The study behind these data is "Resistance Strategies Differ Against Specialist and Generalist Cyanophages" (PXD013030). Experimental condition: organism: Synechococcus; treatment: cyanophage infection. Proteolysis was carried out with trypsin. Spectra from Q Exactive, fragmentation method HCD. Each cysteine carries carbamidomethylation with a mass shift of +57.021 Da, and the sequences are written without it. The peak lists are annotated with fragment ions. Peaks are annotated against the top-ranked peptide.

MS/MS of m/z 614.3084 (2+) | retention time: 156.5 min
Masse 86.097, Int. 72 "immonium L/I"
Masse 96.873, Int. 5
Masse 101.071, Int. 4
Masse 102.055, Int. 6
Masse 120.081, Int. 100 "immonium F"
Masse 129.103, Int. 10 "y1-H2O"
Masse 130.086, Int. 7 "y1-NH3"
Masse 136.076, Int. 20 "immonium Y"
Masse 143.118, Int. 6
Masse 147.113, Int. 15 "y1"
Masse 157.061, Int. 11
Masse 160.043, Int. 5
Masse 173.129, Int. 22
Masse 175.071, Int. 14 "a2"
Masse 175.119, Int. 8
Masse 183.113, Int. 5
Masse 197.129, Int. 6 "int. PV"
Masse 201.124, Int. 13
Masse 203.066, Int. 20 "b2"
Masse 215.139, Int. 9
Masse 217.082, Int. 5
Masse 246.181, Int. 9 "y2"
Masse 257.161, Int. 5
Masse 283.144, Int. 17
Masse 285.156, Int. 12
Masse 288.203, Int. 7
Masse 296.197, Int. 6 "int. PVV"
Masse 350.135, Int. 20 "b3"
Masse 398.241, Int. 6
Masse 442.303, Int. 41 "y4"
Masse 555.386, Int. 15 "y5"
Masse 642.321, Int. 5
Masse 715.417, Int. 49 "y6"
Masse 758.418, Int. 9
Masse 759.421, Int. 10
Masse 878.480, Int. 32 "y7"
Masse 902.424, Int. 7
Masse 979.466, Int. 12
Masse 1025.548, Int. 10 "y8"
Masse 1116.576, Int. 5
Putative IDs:
1) SDFYCLPVVK - confident
PTMs: only the fixed ones
Formula: C57H86N12O16S
Intensity explained: 70%
Bonds covered: 7 of 9